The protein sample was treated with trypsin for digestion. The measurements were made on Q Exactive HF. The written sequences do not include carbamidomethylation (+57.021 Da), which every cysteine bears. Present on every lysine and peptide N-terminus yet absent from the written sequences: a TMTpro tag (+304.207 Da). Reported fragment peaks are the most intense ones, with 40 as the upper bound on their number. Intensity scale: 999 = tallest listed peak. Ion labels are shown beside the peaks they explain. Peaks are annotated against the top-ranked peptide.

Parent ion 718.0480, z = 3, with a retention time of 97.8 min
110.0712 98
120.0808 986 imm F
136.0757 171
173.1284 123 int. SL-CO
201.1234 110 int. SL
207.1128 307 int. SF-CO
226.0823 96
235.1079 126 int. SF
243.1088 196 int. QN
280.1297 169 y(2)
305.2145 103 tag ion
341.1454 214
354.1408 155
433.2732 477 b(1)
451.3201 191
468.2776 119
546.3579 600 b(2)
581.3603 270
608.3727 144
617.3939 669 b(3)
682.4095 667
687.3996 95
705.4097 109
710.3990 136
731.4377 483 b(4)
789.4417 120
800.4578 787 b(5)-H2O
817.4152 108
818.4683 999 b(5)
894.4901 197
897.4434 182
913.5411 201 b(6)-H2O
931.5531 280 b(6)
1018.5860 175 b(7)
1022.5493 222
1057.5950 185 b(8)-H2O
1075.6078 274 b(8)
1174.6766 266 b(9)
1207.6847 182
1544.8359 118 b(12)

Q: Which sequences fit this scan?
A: {"QLANSLSGVQNQLQSFN": "99%"}

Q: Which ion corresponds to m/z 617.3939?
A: The m/z 617.3939 peak is b(3), meaning the first 3 residues (QLA), charge 1+.

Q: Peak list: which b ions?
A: b1, b2, b3, b4, b5, b6, b7, b8, b9 and b12.

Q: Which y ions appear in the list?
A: y2.